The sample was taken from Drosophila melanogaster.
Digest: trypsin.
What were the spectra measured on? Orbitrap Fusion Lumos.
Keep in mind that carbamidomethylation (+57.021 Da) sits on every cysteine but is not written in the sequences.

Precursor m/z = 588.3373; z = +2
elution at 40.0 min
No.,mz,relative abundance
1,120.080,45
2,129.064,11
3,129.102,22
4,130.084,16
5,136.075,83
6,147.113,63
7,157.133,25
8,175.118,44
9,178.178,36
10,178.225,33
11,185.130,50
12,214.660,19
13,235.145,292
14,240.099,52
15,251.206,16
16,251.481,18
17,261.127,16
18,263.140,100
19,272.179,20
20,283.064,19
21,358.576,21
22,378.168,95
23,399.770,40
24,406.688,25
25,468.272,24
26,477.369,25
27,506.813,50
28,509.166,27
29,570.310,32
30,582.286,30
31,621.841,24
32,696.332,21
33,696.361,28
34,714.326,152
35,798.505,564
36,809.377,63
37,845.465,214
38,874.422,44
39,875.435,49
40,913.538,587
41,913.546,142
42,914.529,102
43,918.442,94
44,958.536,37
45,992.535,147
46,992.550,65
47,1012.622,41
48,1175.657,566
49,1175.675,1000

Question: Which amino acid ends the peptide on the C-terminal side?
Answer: Lysine, written K.

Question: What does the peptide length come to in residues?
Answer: 10 residues in total.

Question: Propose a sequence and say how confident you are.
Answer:
1. YVDPLKEIAK - 98%

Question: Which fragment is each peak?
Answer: 129.102 [y1-H2O+], 130.084 [y1-NH3+], 136.075 [immonium Y], 147.113 [y1+], 235.145 [a2+], 263.140 [b2+], 378.168 [b3+], 506.813 [y9++], 798.505 [y7+], 913.538 [y8+], 958.536 [b8+], 1012.622 [y9+], 1175.675 [parent+]